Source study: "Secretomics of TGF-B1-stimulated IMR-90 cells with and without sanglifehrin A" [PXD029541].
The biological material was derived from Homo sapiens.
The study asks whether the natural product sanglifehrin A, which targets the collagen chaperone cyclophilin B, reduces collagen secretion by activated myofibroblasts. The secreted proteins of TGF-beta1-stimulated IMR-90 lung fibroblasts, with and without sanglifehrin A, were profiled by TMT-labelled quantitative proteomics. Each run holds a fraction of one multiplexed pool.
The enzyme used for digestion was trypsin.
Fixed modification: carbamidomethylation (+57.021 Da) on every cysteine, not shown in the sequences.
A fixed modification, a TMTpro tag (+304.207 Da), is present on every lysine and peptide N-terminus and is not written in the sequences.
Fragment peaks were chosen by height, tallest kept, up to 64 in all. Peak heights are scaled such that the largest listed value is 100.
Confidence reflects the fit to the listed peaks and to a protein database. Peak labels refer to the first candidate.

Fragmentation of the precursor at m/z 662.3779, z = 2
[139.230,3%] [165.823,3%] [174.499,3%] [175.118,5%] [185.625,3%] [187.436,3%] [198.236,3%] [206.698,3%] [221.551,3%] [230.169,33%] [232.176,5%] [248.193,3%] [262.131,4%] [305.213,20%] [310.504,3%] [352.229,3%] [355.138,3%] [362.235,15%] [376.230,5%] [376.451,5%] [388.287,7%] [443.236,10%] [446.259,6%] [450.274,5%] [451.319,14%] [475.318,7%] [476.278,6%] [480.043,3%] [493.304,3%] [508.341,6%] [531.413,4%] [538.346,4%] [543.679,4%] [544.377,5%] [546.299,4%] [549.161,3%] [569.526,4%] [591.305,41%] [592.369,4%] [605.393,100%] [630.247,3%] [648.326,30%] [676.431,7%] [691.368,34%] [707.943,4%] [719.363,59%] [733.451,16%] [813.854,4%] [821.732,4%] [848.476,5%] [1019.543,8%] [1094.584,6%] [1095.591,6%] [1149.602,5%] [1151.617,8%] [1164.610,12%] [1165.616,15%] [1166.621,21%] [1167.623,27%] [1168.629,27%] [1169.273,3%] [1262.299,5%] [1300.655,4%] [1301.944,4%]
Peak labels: 451.319: y1, 508.341: y2, 605.393: y3, 676.431: y4, 733.451: y5, 848.476: y6, 362.235: b1, 476.278: b2, 591.305: b3, 648.326: b4, 719.363: b5, 691.368: a5, 305.213: intact tag
ID: GNDGAPGK (very strong)
Mods: only the fixed ones
Monoisotopic mass: 1322.7440 Da
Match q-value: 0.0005
Species: Homo sapiens
Order taken from the database: none